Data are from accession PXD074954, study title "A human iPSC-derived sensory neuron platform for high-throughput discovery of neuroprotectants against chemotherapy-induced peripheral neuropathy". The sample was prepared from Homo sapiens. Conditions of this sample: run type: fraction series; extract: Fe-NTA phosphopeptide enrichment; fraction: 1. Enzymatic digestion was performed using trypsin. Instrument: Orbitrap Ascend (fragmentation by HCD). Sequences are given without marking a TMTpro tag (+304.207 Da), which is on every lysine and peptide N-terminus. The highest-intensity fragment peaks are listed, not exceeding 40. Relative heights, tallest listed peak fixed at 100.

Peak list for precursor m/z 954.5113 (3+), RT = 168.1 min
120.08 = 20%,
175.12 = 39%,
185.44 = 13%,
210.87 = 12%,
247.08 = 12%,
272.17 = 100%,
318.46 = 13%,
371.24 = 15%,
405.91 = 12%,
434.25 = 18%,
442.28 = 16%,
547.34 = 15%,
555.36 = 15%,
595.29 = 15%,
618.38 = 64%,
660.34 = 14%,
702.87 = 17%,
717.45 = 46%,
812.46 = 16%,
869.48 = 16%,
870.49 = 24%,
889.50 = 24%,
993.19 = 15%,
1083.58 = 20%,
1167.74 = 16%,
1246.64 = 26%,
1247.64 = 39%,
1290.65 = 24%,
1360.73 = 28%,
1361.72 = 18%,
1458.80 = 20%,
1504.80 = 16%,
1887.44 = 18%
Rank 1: EIAVGDSEGQIVIYDVGEQIAVPR, 99%
PTMs: only the fixed ones
Elemental formula: C120[13C]7H206N30[15N]2O42
Theoretical neutral mass: 2860.5143 Da
Cleavages seen: 16 of 23
Protein: Cytoplasmic dynein 1 intermediate chain 2 (DYNC1I2, Q13409)
Taxon: Homo sapiens
Stretches of unproven order: G5-D6, S7-Q10, V12-I13, D15-V16, E18-Q19
Peak assignments: 272.17 (y2); 618.38 (b3); 717.45 (b4); 1247.64 (y11 isotope); 175.12 (y1); 1246.64 (y11); 889.50 (b6); 1290.65 (b10); 1458.80 (y13); 1083.58 (y10); 434.25 (b1); 812.46 (y7); 869.48 (y8); 442.28 (y4); 547.34 (b2); 371.24 (y3); 555.36 (y5)